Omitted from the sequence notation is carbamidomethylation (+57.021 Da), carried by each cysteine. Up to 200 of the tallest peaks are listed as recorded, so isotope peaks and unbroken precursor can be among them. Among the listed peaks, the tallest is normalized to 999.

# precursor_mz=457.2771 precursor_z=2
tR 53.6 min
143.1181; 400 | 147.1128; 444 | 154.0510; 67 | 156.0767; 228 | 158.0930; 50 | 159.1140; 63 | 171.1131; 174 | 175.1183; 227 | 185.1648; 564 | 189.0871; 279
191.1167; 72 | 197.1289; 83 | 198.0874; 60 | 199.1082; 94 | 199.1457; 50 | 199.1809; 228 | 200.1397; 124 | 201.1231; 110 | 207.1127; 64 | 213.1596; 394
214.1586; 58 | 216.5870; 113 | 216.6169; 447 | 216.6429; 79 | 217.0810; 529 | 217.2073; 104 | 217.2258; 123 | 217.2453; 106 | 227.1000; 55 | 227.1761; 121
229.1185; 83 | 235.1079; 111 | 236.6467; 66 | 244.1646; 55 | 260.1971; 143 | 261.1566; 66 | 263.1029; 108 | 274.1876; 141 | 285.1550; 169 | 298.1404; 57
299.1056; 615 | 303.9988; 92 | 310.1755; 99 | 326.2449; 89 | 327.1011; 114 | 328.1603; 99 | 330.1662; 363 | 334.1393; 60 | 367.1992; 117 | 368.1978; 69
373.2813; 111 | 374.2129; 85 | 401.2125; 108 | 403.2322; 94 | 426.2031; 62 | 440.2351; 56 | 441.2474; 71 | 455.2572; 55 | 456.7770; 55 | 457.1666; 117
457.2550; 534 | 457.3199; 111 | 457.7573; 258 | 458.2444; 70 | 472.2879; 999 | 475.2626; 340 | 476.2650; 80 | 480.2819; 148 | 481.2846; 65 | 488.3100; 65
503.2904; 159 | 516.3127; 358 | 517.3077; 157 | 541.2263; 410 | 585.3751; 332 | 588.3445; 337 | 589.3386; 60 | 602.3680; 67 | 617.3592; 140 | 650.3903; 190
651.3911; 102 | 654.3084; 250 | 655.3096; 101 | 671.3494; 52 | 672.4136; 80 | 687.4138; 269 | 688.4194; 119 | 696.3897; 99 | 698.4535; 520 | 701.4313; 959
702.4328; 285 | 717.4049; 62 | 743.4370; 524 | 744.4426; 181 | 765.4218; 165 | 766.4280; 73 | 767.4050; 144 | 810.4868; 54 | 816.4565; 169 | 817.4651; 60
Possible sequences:
1. AVNIIEVR (90%)
Molecular formula: C40H72N12O12
Calculated mass: 912.5393 Da
Mass error: +0.4 ppm
Explained intensity: 13%
Backbone bonds with an ion: 6 of 7
Order not fixed by the main ion series: A1-V2
Annotated peaks: 743.4370 [y(6)]; 143.1181 [a(2)]; 516.3127 [y(4)]; 175.1183 [y(1)]; 744.4426 [y(6)+i]; 171.1131 [b(2)]; 285.1550 [b(3)]; 274.1876 [y(2)]; 403.2322 [y(3)]; 158.0930 [y(1)-NH3]

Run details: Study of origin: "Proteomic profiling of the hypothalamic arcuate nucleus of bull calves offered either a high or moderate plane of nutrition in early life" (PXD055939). Taxonomy: Bos taurus. Sample conditions: material: hypothalamic arcuate nucleus. Peptides were generated by digestion with trypsin. The spectra come from Q Exactive HF, and fragmentation was by HCD.